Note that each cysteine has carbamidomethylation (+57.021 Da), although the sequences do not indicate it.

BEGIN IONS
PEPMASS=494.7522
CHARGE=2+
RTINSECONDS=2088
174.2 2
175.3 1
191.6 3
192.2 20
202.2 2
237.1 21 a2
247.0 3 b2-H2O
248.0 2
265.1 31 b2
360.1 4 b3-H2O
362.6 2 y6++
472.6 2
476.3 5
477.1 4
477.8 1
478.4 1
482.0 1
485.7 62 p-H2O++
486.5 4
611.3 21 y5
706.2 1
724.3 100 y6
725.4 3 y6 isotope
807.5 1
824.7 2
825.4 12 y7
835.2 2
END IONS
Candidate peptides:
#1 YTIDTFTK - 99%
Modifications: none | Theoretical neutral mass: 987.4913 Da | Error: -1.5 ppm | Share of listed intensity explained: 82% | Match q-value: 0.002 | Protein: ATP synthase (Os02g0131300, A3A2T4) | Order not fixed by the main ion series: D4-K8

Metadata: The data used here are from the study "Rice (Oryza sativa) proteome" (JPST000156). The sample analysed here came from Oryza sativa. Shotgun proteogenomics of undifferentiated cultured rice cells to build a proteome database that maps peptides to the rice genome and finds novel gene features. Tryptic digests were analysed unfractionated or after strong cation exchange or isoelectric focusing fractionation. Sample details: material: undifferentiated cultured cells; extract: tryptic digest; fraction: SCX flow-through. The sample was digested using trypsin. Run on LTQ Orbitrap, fragmented with CID. Low-resolution MS/MS; allow 0.5 m/z on fragment masses.